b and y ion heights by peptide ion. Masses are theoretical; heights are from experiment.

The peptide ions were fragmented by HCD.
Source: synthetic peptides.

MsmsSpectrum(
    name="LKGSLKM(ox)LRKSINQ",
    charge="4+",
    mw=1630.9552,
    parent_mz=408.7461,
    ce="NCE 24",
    peaks=[(147.076, 77, "y1"), (242.186, 23, "b2"), (386.240, 15, "b4"), (457.955, 46, "b12^3+"), (464.266, 62, "y12^3+"), (495.969, 54, "b13^3+"), (503.279, 8, "y8^2+"), (506.964, 100, "y13^3+"), (567.327, 8, "y9^2+"), (686.429, 15, "b12^2+")]
)

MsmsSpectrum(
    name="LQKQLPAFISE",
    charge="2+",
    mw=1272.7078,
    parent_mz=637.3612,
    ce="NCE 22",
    peaks=[(148.060, 35, "y1"), (235.092, 85, "y2"), (242.150, 34, "b2"), (348.177, 17, "y3"), (370.245, 9, "b3"), (463.777, 49, "b8^2+"), (495.245, 9, "y4"), (498.303, 14, "b4"), (520.319, 54, "b9^2+"), (563.835, 43, "b10^2+"), (566.282, 6, "y5"), (611.388, 86, "b5"), (663.335, 100, "y6"), (779.477, 7, "b7"), (904.477, 8, "y8"), (926.546, 45, "b8"), (1032.572, 29, "y9"), (1039.630, 45, "b9")]
)

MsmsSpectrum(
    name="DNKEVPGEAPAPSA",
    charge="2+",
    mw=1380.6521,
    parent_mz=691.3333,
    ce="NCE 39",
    peaks=[(177.087, 11, "y2"), (230.077, 4, "b2"), (274.140, 100, "y3"), (345.177, 5, "y4"), (358.172, 6, "b3"), (442.230, 11, "y5"), (487.215, 21, "b4"), (586.283, 13, "b5"), (796.384, 5, "y9"), (869.400, 2, "b8"), (940.437, 3, "b9")]
)

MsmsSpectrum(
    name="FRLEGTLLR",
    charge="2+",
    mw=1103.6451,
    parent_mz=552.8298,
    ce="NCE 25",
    peaks=[(175.119, 100, "y1"), (288.203, 6, "y2"), (304.177, 32, "b2"), (401.287, 3, "y3"), (409.232, 4, "b7^2+"), (417.261, 4, "b3"), (465.774, 4, "b8^2+"), (479.296, 4, "y8^2+"), (502.335, 4, "y4"), (546.303, 50, "b4"), (559.356, 62, "y5"), (688.399, 17, "y6"), (704.373, 7, "b6"), (801.483, 63, "y7"), (817.457, 30, "b7"), (930.541, 67, "b8")]
)

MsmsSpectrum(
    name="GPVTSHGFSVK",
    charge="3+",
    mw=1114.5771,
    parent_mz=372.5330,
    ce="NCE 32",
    peaks=[(147.113, 100, "y1"), (155.081, 99, "b2"), (246.181, 16, "y2"), (254.150, 6, "b3"), (290.148, 8, "b6^2+"), (333.213, 22, "y3"), (337.685, 87, "y6^2+"), (381.201, 53, "y7^2+"), (392.193, 4, "b8^2+"), (431.725, 69, "y8^2+"), (480.282, 16, "y4"), (481.259, 28, "y9^2+"), (537.303, 94, "y5"), (674.362, 37, "y6"), (761.394, 50, "y7"), (783.378, 3, "b8"), (862.442, 27, "y8")]
)

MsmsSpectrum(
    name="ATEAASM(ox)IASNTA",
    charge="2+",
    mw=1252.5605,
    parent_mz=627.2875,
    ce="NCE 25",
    peaks=[(173.092, 88, "b2"), (191.103, 100, "y2"), (302.135, 54, "b3"), (305.146, 21, "y3"), (373.172, 89, "b4"), (392.178, 29, "y4"), (444.209, 68, "b5"), (463.215, 33, "y5"), (531.241, 15, "b6"), (576.299, 28, "y6"), (678.276, 31, "b7"), (723.334, 15, "y7"), (791.360, 62, "b8"), (810.366, 21, "y8"), (862.398, 44, "b9"), (881.403, 10, "y9"), (1063.472, 29, "b11")]
)

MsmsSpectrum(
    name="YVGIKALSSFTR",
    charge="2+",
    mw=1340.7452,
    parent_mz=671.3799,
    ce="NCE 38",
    peaks=[(175.119, 18, "y1"), (263.139, 52, "b2"), (276.167, 3, "y2"), (320.160, 83, "b3"), (423.235, 4, "y3"), (433.245, 2, "b4"), (455.261, 21, "y8^2+"), (510.267, 10, "y4"), (511.803, 1, "y9^2+"), (540.314, 8, "y10^2+"), (589.848, 8, "y11^2+"), (597.299, 34, "y5"), (632.377, 4, "b6"), (710.383, 47, "y6"), (781.420, 100, "y7"), (909.515, 72, "y8"), (1022.599, 6, "y9"), (1079.621, 51, "y10"), (1178.689, 2, "y11")]
)

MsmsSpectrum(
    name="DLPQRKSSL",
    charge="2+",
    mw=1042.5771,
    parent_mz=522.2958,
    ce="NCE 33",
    peaks=[(132.102, 2, "y1"), (219.134, 3, "y2"), (229.118, 6, "b2"), (408.240, 100, "y7^2+"), (413.233, 1, "b7^2+"), (434.261, 1, "y4"), (464.782, 16, "y8^2+"), (590.362, 3, "y5"), (718.421, 7, "y6"), (738.426, 3, "b6"), (815.473, 59, "y7")]
)

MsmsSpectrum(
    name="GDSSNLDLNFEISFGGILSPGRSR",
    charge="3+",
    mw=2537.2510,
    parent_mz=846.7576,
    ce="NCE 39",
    peaks=[(173.056, 28, "b2"), (175.119, 31, "y1"), (260.088, 16, "b3"), (262.151, 15, "y2"), (286.667, 7, "y5^2+"), (330.183, 13, "y6^2+"), (386.725, 6, "y7^2+"), (461.163, 4, "b5"), (471.778, 5, "y9^2+"), (500.288, 12, "y10^2+"), (572.326, 25, "y5"), (573.823, 14, "y11^2+"), (574.247, 11, "b6"), (617.339, 40, "y12^2+"), (659.358, 17, "y6"), (673.881, 49, "y13^2+"), (689.274, 4, "b7"), (738.402, 31, "y14^2+"), (772.442, 10, "y7"), (811.936, 39, "y15^2+"), (868.958, 47, "y16^2+"), (925.500, 100, "y17^2+"), (942.548, 4, "y9"), (983.013, 82, "y18^2+"), (999.569, 22, "y10"), (1039.555, 26, "y19^2+"), (1096.577, 15, "y20^2+"), (1140.093, 4, "y21^2+"), (1146.638, 8, "y11"), (1233.670, 18, "y12"), (1346.754, 8, "y13"), (1475.797, 4, "y14")]
)

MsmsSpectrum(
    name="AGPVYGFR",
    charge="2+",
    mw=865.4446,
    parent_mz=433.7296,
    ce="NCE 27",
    peaks=[(129.066, 5, "b2"), (175.119, 3, "y1"), (226.119, 8, "b3"), (322.187, 1, "y2"), (325.187, 3, "b4"), (369.700, 89, "y6^2+"), (379.209, 25, "y3"), (398.211, 8, "y7^2+"), (542.272, 100, "y4"), (641.341, 31, "y5"), (738.393, 11, "y6"), (795.415, 4, "y7")]
)